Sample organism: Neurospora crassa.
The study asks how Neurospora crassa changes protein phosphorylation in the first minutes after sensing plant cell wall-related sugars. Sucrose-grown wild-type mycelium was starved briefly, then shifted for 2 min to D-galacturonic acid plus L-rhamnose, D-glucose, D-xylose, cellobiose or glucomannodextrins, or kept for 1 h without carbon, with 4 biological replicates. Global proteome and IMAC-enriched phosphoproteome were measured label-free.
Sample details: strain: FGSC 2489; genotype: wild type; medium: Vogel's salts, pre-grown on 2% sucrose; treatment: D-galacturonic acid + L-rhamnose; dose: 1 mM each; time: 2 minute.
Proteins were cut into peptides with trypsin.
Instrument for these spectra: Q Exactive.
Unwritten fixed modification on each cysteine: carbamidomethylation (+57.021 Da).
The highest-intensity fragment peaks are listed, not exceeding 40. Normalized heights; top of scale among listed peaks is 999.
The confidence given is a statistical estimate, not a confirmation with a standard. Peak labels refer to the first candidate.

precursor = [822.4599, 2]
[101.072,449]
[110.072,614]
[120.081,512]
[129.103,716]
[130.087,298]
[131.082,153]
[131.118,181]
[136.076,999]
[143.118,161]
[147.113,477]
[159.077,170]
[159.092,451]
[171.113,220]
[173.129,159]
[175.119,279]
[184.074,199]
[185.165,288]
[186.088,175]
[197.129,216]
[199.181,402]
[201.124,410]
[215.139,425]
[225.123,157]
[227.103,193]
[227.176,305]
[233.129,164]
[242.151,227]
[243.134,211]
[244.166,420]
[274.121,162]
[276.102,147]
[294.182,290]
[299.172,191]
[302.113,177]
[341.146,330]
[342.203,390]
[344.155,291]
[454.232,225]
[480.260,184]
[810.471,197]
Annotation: y1+ +K 147.113 | y2+ +P 244.166 | y7+ 810.471 | b2+ +SA 159.077 | b4+ +QG 344.155 | y1-H2O+ 129.103 | y1-NH3+ 130.087 | a2+ 131.082 | QGI internal 299.172 | PDQ internal 341.146 | PDQL internal 454.232 | Q immonium 101.072 | Y immonium 136.076
Putative peptide: SAQGILYTPDQLLPK
Estimated confidence: probable
Chemical formula: C75H122N18O23; Error: +7.4 ppm; Intensity explained: 40%; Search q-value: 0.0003; Protein's organism: Neurospora crassa; Residues the ladder does not order: S1-A2, Q3-G4, I5-T8, P9-L13